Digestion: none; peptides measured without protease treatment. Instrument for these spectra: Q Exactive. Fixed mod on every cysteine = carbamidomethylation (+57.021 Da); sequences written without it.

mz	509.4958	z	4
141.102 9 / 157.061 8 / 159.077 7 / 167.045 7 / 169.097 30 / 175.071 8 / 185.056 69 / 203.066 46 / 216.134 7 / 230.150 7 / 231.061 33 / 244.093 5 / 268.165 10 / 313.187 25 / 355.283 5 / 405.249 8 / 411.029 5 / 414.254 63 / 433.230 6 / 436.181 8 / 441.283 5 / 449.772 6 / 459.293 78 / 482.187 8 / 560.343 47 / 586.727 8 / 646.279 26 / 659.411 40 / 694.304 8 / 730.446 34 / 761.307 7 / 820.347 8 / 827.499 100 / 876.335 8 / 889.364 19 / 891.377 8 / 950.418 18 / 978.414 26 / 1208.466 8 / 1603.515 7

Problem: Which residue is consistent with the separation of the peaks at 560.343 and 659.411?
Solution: The step is 99.068; valine (V) has residue mass 99.068 and matches it.

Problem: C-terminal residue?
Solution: Lysine (K)

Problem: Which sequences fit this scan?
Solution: DDSGRETDSSSAPAVTPSKK
Est. probability: 99%
Alternatives: nothing close

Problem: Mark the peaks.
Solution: y4 at 459.29, y4^2 at 230.15, y5 at 560.34, y6 at 659.41, y7 at 730.45, y8 at 827.50, y8^2 at 414.25, y9^2 at 449.77, b2 at 231.06, b7 at 761.31, b8 at 876.34, b9^2 at 482.19, b12 at 1208.47, y4-18 at 441.28, y8-18^2 at 405.25, a2 at 203.07, internal-AP-28 at 141.10, internal-SS-18 at 157.06, internal-SA at 159.08, internal-AP at 169.10, internal-SS at 175.07, internal-SK at 216.13, internal-PAV at 268.17, internal-PSK at 313.19

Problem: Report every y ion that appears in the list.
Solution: y4, y5, y6, y7, y8 and y9.